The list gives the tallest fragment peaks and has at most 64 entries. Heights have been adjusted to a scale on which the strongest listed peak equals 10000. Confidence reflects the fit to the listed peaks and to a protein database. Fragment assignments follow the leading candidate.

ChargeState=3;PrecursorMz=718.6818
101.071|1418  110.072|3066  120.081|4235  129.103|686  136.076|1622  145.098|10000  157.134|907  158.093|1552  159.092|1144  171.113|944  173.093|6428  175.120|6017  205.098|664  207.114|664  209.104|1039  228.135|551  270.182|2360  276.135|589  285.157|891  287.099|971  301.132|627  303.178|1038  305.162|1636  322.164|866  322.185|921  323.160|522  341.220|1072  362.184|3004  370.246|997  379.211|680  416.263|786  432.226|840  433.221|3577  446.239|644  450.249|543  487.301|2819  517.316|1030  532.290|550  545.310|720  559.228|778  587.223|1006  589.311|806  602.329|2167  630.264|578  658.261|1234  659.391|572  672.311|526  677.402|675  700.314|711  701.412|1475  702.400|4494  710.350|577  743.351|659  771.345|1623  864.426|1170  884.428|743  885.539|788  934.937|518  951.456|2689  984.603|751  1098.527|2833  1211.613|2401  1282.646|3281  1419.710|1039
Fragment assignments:
- 110.072: imm H
- 120.081: imm F
- 136.076: imm Y
- 145.098: a2+
- 158.093: y1-NH3+
- 171.113: internal-LG
- 173.093: b2+
- 175.120: y1+
- 209.104: internal-HA
- 285.157: internal-LGN
- 287.099: internal-GND
- 301.132: internal-YH
- 303.178: y3+
- 416.263: y4+
- 487.301: y5+
- 602.329: y6+
- 864.426: y8+
- 934.937: y17++
- 951.456: y9+
- 1098.527: y10+
- 1211.613: y11+
- 1282.646: y12+
- 1419.710: y13+
Top hit: TALGNDYHALFSFDDALAGR
How sure: 0.99
Mods: none | Elemental formula: C96H140N26O31 | Mass error: +2.7 ppm | Backbone bonds with an ion: 13 of 19 | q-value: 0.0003 | Order taken from the database: T1-A2, G4-Y7, F13-D14, A18-G19

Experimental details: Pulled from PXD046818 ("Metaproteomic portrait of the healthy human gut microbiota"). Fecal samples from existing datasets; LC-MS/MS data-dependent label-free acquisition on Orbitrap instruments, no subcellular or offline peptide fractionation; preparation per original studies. The sample: organism: human gut metagenome; material: feces; clinical group: healthy. Cleaved with trypsin. Spectra were recorded on orbitrap using HCD fragmentation.